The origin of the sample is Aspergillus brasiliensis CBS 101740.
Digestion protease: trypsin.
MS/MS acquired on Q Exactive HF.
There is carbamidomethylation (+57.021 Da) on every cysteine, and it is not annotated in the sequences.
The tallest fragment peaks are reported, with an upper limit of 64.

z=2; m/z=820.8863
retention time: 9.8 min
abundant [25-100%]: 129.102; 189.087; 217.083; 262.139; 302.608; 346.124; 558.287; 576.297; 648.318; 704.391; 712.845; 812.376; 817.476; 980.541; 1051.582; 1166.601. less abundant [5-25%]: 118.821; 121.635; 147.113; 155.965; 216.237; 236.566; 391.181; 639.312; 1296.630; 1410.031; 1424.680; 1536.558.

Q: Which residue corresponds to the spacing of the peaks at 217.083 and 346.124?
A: A difference of 129.041 is observed; it matches glutamate (E), residue mass 129.043.

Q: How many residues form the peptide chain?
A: It contains 14 residues.

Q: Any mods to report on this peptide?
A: No modifications to list.

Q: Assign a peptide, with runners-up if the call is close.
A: SEEEDAYIKGKEDK
Assignment confidence: 99%

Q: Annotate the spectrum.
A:
mz,ion
147.113,y(1)+
262.139,y(2)+
391.181,y(3)+
576.297,y(5)+
704.391,y(6)+
817.476,y(7)+
980.541,y(8)+
1051.582,y(9)+
1166.601,y(10)+
648.318,y(11)++
1424.680,y(12)+
712.845,y(12)++
217.083,b(2)+
346.124,b(3)+
129.102,y(1)-H2O+
558.287,y(5)-H2O+
639.312,y(11)-H2O++
189.087,a(2)+
812.376,prec-NH3++

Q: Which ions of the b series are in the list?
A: b2 and b3.

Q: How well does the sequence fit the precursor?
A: Expected m/z 820.8861; deviation +0.2 ppm.

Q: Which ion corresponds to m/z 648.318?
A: The peak at m/z 648.318 belongs to y(11)++, i.e. the last 11 residues (EDAYIKGKEDK), charge 2+.

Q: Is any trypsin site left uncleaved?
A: No cut occurred after K9 and K11, so the count is 2.